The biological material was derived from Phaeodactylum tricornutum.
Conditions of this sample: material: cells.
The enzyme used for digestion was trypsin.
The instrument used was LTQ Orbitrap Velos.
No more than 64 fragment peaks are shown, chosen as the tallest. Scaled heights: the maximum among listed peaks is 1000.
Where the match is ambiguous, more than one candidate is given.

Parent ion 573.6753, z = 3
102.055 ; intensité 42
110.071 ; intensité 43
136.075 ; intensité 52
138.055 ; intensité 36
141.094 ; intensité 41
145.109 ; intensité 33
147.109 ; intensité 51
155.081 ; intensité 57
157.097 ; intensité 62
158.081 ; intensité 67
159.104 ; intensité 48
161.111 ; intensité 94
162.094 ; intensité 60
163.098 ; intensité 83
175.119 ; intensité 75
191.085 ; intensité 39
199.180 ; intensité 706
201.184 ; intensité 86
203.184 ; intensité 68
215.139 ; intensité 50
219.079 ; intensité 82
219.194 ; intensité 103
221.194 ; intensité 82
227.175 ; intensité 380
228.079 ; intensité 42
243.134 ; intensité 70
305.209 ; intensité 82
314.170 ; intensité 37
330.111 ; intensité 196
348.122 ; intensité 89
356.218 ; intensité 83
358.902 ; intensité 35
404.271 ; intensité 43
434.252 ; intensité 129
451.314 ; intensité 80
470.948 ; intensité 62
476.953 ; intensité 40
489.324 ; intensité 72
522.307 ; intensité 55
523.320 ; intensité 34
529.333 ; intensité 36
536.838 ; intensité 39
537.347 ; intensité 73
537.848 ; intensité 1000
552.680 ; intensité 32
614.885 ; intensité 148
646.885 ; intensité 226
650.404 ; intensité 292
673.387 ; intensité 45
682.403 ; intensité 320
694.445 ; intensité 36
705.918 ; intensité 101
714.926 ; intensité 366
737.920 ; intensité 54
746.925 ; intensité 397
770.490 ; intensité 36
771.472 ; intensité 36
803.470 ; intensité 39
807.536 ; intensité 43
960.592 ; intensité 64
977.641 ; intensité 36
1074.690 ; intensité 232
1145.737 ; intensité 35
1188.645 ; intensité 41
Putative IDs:
* LLEAM(ox)APGIISRK(itraq8) - 99%
Calculated mass: 1718.0067 Da | Matched intensity: 73% | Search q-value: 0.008 | Source protein: ATP synthase subunit alpha, chloroplastic (atpA, A0T0F1) | Protein positions: 129-141 | Stretches of unproven order: G8-I9, S11-R12
Peak annotations:
102.055 ; intensité 42 [immonium E]
110.071 ; intensité 43 [unknown]
136.075 ; intensité 52 [unknown]
138.055 ; intensité 36 [unknown]
141.094 ; intensité 41 [unknown]
145.109 ; intensité 33 [unknown]
147.109 ; intensité 51 [unknown]
155.081 ; intensité 57 [int PG]
157.097 ; intensité 62 [unknown]
158.081 ; intensité 67 [unknown]
159.104 ; intensité 48 [unknown]
161.111 ; intensité 94 [unknown]
162.094 ; intensité 60 [unknown]
163.098 ; intensité 83 [unknown]
175.119 ; intensité 75 [unknown]
191.085 ; intensité 39 [int AM(ox)-28]
199.180 ; intensité 706 [a2]
201.184 ; intensité 86 [unknown]
203.184 ; intensité 68 [unknown]
215.139 ; intensité 50 [int LE-28]
219.079 ; intensité 82 [int AM(ox)]
219.194 ; intensité 103 [unknown]
221.194 ; intensité 82 [unknown]
227.175 ; intensité 380 [b2]
228.079 ; intensité 42 [unknown]
243.134 ; intensité 70 [int LE]
305.209 ; intensité 82 [unknown]
314.170 ; intensité 37 [int LEA]
330.111 ; intensité 196 [int EAM(ox)-18]
348.122 ; intensité 89 [int EAM(ox)]
356.218 ; intensité 83 [b3]
358.902 ; intensité 35 [unknown]
404.271 ; intensité 43 [y4^2]
434.252 ; intensité 129 [unknown]
451.314 ; intensité 80 [y1]
470.948 ; intensité 62 [unknown]
476.953 ; intensité 40 [unknown]
489.324 ; intensité 72 [y6^2]
522.307 ; intensité 55 [unknown]
523.320 ; intensité 34 [unknown]
529.333 ; intensité 36 [y7-17^2]
536.838 ; intensité 39 [unknown]
537.347 ; intensité 73 [unknown]
537.848 ; intensité 1000 [y7^2]
552.680 ; intensité 32 [unknown]
614.885 ; intensité 148 [y9-64^2]
646.885 ; intensité 226 [y9^2]
650.404 ; intensité 292 [y10-64^2]
673.387 ; intensité 45 [unknown]
682.403 ; intensité 320 [y10^2]
694.445 ; intensité 36 [y3]
705.918 ; intensité 101 [unknown]
714.926 ; intensité 366 [y11-64^2]
737.920 ; intensité 54 [y11-18^2]
746.925 ; intensité 397 [y11^2]
770.490 ; intensité 36 [unknown]
771.472 ; intensité 36 [y12-64^2]
803.470 ; intensité 39 [y12^2]
807.536 ; intensité 43 [y4]
960.592 ; intensité 64 [unknown]
977.641 ; intensité 36 [y6]
1074.690 ; intensité 232 [y7]
1145.737 ; intensité 35 [y8]
1188.645 ; intensité 41 [unknown]